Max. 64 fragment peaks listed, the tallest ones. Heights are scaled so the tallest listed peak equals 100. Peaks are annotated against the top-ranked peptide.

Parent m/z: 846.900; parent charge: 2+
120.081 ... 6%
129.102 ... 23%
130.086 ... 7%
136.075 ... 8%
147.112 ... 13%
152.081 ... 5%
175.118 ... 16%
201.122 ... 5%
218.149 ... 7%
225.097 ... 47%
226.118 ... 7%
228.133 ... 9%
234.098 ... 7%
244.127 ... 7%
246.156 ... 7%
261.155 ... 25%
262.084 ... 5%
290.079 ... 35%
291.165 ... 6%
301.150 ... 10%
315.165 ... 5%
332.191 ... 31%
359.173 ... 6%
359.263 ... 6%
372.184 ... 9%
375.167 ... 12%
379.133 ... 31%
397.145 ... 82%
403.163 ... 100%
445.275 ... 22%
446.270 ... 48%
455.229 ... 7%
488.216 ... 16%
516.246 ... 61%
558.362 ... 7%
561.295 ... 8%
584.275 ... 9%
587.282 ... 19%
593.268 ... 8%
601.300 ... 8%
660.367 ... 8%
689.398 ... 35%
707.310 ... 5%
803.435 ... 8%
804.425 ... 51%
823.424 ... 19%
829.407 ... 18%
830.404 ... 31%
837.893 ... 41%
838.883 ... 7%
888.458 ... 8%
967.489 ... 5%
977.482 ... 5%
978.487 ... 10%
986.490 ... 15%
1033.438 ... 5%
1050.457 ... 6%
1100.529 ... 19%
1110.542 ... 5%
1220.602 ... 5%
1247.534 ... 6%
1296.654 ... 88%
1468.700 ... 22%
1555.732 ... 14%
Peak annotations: y1 = 175.118, y4 = 446.270, y5 = 561.295, y6 = 660.367, y7 = 823.424, y8 = 986.490, y9 = 1100.529, y11 = 1296.654, y13 = 1468.700, y14 = 1555.732, b2 = 225.097, b4 = 397.145, b6 = 593.268, b7 = 707.310, b9 = 1033.438, b11 = 1247.534, b4-H2O = 379.133, precursor-H2O++ = 837.893, imm. Y = 136.075
Rank 1: HSGDPVNYYVDTAVR
Match confidence: 99%
Competing matches: none in contention
Monoisotopic mass: 1691.7903 Da
Bonds covered: 10 of 14
Protein match: Small ribosomal subunit protein uS3 (RPS3, P23396)
Protein positions: 159-173
Neutral mass: 1691.785 Da

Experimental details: Sample: Homo sapiens. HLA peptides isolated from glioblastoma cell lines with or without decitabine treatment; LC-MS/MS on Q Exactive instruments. The sample: material: glioblastoma cell line cells. Tandem mass spectra were obtained by HCD.